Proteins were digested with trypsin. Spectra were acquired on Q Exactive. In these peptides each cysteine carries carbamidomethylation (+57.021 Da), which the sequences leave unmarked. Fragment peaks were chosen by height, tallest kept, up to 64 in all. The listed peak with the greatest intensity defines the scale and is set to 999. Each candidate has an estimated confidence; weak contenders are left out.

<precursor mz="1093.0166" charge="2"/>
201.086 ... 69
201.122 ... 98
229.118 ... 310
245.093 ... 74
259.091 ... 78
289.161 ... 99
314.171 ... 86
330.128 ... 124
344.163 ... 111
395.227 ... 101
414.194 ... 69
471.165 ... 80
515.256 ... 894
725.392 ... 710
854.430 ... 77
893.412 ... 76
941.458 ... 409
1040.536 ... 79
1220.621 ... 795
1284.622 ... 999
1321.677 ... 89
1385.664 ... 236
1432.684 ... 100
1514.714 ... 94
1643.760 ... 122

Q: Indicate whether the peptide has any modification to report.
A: Yes, namely oxidation on M10.

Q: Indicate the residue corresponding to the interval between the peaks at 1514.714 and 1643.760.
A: The interval measures 129.046 and matches glutamate (E), residue mass 129.043.

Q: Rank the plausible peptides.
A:
  EVIAEEETPM[+15.9949]VSEPLPENR (confidence 99%)

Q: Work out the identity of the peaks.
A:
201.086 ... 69 AE internal
201.122 ... 98 a2
229.118 ... 310 b2
245.093 ... 74 PM[+15.9949] internal
259.091 ... 78 EE internal
289.161 ... 99 y2
314.171 ... 86 IAE internal
330.128 ... 124 AEE internal
344.163 ... 111 PM[+15.9949]V internal
395.227 ... 101 b4-H2O
414.194 ... 69 unknown
471.165 ... 80 unknown
515.256 ... 894 y4
725.392 ... 710 y6
854.430 ... 77 y7
893.412 ... 76 unknown
941.458 ... 409 y8
1040.536 ... 79 y9
1220.621 ... 795 y11-CH4SO
1284.622 ... 999 y11
1321.677 ... 89 y12-CH4SO
1385.664 ... 236 y12
1432.684 ... 100 unknown
1514.714 ... 94 y13
1643.760 ... 122 y14

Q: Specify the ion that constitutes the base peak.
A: The peak at m/z 1284.622 comes from y11, that is, the last 11 residues (PMVSEPLPENR), charge 1+.